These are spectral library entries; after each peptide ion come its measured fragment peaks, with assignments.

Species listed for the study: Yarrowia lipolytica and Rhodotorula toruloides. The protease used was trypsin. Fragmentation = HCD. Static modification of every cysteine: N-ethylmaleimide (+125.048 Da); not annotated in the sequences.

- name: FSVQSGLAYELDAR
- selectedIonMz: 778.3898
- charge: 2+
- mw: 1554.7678
# Peak m/z;Intensity;label
110.07;8;
120.08;23;imm F
136.07;13;imm Y
147.11;11;
157.13;8;
171.15;12;
175.12;12;y1
178.32;37;
184.85;8;
199.18;10;
201.90;8;
217.10;12;b2-H2O
217.13;29;
219.15;17;
228.13;11;
245.13;34;
246.15;13;y2
274.76;9;
341.18;11;
361.18;11;y3
389.18;18;
434.22;11;
435.22;14;
479.37;10;
553.97;15;
603.31;15;y5
666.26;12;
705.87;100;
711.35;13;
766.37;17;y6
768.89;28;
824.42;16;
825.41;15;
837.40;42;y7
923.48;22;
924.48;26;
950.47;20;
991.51;12;
1007.51;34;y9
1052.52;44;
1053.52;70;
1094.55;52;y10
1154.57;14;
1165.61;23;
1166.61;58;
1222.60;31;y11
1308.64;15;
1313.67;29;
Chance of being right: 0.99